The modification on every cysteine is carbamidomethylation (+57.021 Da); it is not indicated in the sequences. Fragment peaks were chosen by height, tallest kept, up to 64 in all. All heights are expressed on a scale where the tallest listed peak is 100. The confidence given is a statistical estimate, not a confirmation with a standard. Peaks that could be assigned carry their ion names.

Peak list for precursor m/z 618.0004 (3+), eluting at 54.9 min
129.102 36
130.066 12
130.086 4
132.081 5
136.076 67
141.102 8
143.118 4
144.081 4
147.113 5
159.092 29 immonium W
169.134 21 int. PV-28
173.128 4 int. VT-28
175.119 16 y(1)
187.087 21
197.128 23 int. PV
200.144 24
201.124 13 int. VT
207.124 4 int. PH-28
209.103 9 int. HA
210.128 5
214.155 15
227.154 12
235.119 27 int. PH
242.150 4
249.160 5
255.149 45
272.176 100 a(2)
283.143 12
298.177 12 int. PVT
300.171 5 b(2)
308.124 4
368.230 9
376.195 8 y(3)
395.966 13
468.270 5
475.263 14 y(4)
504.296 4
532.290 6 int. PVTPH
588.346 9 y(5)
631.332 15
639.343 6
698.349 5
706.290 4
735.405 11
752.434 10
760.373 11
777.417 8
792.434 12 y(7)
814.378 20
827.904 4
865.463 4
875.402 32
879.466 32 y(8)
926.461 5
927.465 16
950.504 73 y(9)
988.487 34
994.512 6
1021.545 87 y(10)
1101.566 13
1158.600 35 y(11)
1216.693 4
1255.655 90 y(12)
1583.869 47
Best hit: WIPVTPHAASGFLVSNR
Confidence: almost certain, 99%
Monoisotopic mass: 1850.9792 Da | Precursor error: +0.1 ppm | Matched intensity: 52% | Backbone bonds with an ion: 11 of 16 | Observed mass: 1850.979 Da

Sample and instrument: This one is from Schistosoma mansoni. Conditions of this sample: material: esophageal fragment; time: adult, 45 days after mouse infection. Enzymatic digestion was performed using trypsin.